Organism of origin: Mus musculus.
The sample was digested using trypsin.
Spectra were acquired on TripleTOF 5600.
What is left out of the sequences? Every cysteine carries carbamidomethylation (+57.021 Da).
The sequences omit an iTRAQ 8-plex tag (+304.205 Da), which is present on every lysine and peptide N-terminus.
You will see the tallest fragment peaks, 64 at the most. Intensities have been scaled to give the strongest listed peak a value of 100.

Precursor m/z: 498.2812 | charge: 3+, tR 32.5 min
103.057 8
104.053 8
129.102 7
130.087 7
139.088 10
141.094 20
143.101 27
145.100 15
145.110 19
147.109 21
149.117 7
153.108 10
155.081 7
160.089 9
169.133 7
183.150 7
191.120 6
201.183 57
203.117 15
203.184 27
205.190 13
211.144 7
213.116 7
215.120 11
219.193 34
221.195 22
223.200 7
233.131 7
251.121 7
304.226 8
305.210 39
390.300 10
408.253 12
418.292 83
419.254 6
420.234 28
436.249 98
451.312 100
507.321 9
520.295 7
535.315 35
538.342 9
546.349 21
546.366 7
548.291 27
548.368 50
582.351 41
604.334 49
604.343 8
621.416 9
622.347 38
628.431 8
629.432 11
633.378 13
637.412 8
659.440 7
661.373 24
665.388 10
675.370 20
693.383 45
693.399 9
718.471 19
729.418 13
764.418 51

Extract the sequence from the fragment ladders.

Since the precursor at m/z 498.2812 has charge 3+, its neutral mass is 1491.822 Da.

The y series goes from the C-terminus, and its starting value is water plus a proton (19.018):
y1 451.312: +432.294 = K(+304.21)
y2 582.351: +131.039 = M
y3 729.418: +147.067 = F
The gap from the last y ion to the whole peptide (MH+) is 763.41, which corresponds to unidentified residues

The b series goes from the N-terminus, and its starting value is a proton (1.007):
b1 436.249: +435.242 = M with the terminal +304.21
b2 535.315: +99.066 = V
b3 622.347: +87.032 = S
b4 693.383: +71.036 = A
b5 764.418: +71.035 = A
Last b -> MH+ - H2O (whole peptide): 710.40 = unidentified residues

We match the spectrum to MVSAAFMK, calculated mass 1491.840 Da.

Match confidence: near certain, 99%
Peak labels: y1 at 451.31, y2 at 582.35, y3 at 729.42, b1 at 436.25, b2 at 535.32, b3 at 622.35, b4 at 693.38, b5 at 764.42, y7-H2O^2 at 520.30, b3-H2O at 604.33, b4-H2O at 675.37, a1 at 408.25, a2 at 507.32, a4 at 665.39, imm. M at 104.05, cleaved tag at 305.21